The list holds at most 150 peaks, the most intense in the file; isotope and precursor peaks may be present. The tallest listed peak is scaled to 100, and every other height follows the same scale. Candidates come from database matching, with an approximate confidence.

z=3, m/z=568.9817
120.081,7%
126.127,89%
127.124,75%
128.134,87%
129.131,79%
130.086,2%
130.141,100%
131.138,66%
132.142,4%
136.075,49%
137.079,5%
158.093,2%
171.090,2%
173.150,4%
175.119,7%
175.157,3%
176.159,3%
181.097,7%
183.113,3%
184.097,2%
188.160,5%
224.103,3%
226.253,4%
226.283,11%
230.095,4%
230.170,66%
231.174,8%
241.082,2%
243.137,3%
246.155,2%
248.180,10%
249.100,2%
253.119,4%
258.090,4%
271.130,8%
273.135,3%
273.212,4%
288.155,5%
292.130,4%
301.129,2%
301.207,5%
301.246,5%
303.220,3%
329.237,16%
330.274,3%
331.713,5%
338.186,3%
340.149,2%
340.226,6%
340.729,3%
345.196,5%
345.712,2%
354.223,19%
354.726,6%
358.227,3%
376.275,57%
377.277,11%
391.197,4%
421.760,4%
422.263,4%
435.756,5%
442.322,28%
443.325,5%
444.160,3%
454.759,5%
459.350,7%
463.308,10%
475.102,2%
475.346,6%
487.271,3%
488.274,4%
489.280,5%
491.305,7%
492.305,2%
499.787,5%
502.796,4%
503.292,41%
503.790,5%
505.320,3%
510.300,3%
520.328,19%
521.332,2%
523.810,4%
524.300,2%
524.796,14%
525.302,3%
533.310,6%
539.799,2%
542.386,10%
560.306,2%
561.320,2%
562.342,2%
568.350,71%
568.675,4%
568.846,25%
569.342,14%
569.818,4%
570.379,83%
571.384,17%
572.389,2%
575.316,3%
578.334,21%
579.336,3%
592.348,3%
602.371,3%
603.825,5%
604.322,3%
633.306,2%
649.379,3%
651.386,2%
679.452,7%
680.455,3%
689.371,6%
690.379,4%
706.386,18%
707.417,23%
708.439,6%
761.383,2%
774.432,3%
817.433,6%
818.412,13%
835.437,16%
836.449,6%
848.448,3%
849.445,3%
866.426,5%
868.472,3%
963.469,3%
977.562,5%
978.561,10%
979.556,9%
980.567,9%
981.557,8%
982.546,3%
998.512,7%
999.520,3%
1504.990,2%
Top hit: (tmt)-VLQHYQESDK(tmt)
Estimated confidence: near certain
Modified residues: a TMT 6/10/11-plex tag on the N-terminus and a TMT 6/10/11-plex tag on K10 | Formula: C70[13C]8H123N17[15N]2O23 | Theoretical neutral mass: 1703.9248 Da | Mass error: -0.9 ppm | Explained intensity: 56% | Backbone bonds with an ion: 8 of 9 | Protein's organism: Homo sapiens | Neutral mass: 1703.923 Da | Order taken from the database: Q3-H4
Peaks accounted for: 126.127 is reporter ion; 127.124 is reporter ion; 128.134 is reporter ion; 129.131 is reporter ion; 130.141 is reporter ion; 131.138 is reporter ion; 132.142 is reporter ion 13C; 136.075 is immonium Y; 137.079 is immonium Y 13C; 230.170 is intact tag; 231.174 is intact tag 13C; 246.155 is y2++; 301.246 is a1+; 329.237 is b1+; 345.712 is b4-NH3++; 354.223 is b4++; 354.726 is b4++ 13C; 376.275 is y1+; 377.277 is y1+ 13C; 435.756 is b5++; 442.322 is b2+; 443.325 is b2+ 13C; 491.305 is y2+; 492.305 is y2+ 13C; 499.787 is b6++; 542.386 is a3+; 578.334 is y3+; 579.336 is y3+ 13C; 689.371 is y4-H2O+; 690.379 is y4-H2O+ 13C; 817.433 is y5-H2O+; 818.412 is y5-NH3+; 835.437 is y5+; 980.567 is b6-H2O+; 998.512 is y6+; 999.520 is y6+ 13C

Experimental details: Sampled organism(s): Homo sapiens. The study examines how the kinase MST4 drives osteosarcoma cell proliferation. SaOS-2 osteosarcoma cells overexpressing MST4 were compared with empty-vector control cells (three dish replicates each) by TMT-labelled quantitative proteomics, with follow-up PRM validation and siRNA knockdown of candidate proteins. Sample conditions: strain: SaOS-2; material: osteosarcoma cells; tmt mix: MST4 overexpression and empty vector control, three replicates each. Proteolytic enzyme: trypsin. Peptides were fragmented with HCD and the spectra were recorded on Orbitrap Fusion.